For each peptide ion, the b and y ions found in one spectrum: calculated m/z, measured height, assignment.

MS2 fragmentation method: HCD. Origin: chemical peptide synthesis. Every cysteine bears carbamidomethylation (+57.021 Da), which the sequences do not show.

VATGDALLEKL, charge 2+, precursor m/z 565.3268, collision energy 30
132.1019 15% y1,
171.1128 79% b2,
260.1969 35% y2,
272.1605 12% b3,
389.2395 18% y3,
444.2089 3% b5,
480.2740 18% y9++,
499.7795 3% b10++,
502.3235 26% y4,
615.4076 13% y5,
628.3301 4% b7,
686.4447 20% y6,
741.4141 3% b8,
801.4716 13% y7,
858.4931 41% y8,
870.4567 4% b9,
959.5408 100% y9,
998.5517 2% b10,
1030.5779 40% y10

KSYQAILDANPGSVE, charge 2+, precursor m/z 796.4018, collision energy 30
148.0604 11% y1,
216.1343 1% b2,
247.1288 24% y2,
334.1609 4% y3,
391.1823 2% y4,
460.2478 2% b8++,
488.2351 100% y5,
495.7664 2% b9++,
507.2562 3% b4,
552.7878 3% b10++,
578.2933 8% b5,
601.3142 2% b11++,
602.2780 4% y6,
629.8250 2% b12++,
673.3409 3% b13++,
691.3774 22% b6,
804.4614 13% b7,
919.4883 8% b8,
990.5255 10% b9,
1104.5684 46% b10,
1258.6426 3% b12,
1345.6747 6% b13

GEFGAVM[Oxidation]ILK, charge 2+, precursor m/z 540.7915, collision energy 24
147.1128 8% y1,
187.0713 29% b2,
260.1969 4% y2,
334.1397 9% b3,
373.2809 2% y3,
391.1612 4% b4,
447.7595 100% y8++,
462.1983 6% b5,
520.3163 8% y4,
561.2667 2% b6,
619.3848 18% y5,
690.4219 14% y6,
708.3021 1% b7,
747.4433 54% y7,
821.3862 2% b8,
894.5117 37% y8,
934.4703 3% b9

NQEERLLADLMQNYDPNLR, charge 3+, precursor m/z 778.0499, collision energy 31
175.1190 10% y1,
243.1088 14% b2,
288.2030 2% y2,
385.6932 3% b6++,
442.2352 5% b7++,
477.7538 3% b8++,
499.2987 100% y4,
535.2673 35% b9++,
575.7691 1% y9++,
591.8093 7% b10++,
614.3256 19% y5,
657.2951 5% b5,
721.3588 3% b12++,
770.3792 9% b6,
777.3890 23% y6,
859.9120 2% b14++,
883.4632 11% b7,
891.4319 36% y7,
916.4778 2% y15++,
954.5003 9% b8,
1019.4905 28% y8,
1045.5204 6% y17++,
1069.5272 49% b9,
1150.5310 9% y9,
1182.6113 23% b10,
1263.6150 2% y10,
1313.6519 15% b11,
1378.6420 1% y11,
1441.7104 2% b12

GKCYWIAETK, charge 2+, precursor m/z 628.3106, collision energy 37
147.1128 48% y1,
186.1237 81% b2,
248.1605 100% y2,
346.1544 45% b3,
377.2031 19% y3,
448.2402 99% y4,
509.2177 10% b4,
561.3243 52% y5,
599.7999 3% y9++,
695.2970 10% b5,
747.4036 45% y6,
808.3810 6% b6,
879.4182 6% b7,
910.4669 31% y7,
1008.4608 2% b8,
1070.4976 33% y8

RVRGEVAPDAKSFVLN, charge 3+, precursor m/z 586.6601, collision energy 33
133.0608 43% y1,
246.1448 35% y2,
299.6746 11% b5++,
349.2088 3% b6++,
384.7274 11% b7++,
433.2538 1% b8++,
490.7672 100% b9++,
526.2858 42% b10++,
590.3333 89% b11++,
633.8493 12% b12++,
707.3835 27% b13++,
756.9177 41% b14++,
768.4475 3% b7,
778.4457 3% y7,
813.4597 10% b15++,
980.5272 2% b9